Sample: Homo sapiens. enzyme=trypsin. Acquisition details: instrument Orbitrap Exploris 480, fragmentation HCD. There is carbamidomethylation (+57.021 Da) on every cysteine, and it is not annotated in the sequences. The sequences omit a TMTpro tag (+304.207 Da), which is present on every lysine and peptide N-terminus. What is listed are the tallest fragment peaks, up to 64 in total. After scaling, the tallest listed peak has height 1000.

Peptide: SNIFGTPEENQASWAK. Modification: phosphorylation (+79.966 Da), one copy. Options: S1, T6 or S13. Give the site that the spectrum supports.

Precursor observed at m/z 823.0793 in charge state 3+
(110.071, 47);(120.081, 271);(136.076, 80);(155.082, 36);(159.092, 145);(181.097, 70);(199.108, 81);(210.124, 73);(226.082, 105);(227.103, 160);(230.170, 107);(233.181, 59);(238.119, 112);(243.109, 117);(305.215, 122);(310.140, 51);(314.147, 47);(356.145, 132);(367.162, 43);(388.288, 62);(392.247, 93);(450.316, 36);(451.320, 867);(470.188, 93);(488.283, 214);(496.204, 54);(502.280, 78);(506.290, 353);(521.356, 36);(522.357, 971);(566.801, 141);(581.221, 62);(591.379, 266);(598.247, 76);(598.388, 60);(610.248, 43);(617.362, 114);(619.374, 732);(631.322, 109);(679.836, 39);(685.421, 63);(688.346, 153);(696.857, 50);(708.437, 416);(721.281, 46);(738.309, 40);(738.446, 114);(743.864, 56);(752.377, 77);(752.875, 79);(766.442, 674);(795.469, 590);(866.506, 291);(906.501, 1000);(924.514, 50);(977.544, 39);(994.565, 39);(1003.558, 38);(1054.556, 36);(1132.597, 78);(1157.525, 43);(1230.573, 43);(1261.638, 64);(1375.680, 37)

T6 accounts for b2 at 506.290, b3 at 619.374 and b4 at 766.442, which S1 cannot do. Compatible with y4 at 795.469, y5 at 866.506 and b8 at 1230.573: T6. Not compatible: S13. SNIFGT[Phospho]PEENQASWAK, with T6 as the site.

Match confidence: near certain
Peak labels:
906.501	b6-H3PO4
522.357	y2
451.320	y1
619.374	b3
766.442	b4
795.469	y4
708.437	y3
506.290	b2
866.506	y5
120.081	F immonium
591.379	a3
488.283	b2-H2O
227.103	internal PE
159.092	W immonium
356.145	internal PEE
305.215	cleaved tag
243.109	internal NQ
738.446	a4
392.247	b1
470.188	internal PEEN
199.108	internal PE-CO
1132.597	b8-H3PO4
598.247	internal PEENQ
1261.638	b9-H3PO4
314.147	internal NQA
1230.573	b8
994.565	y6
977.544	y6-NH3
1003.558	b7-H3PO4
1375.680	b10-H3PO4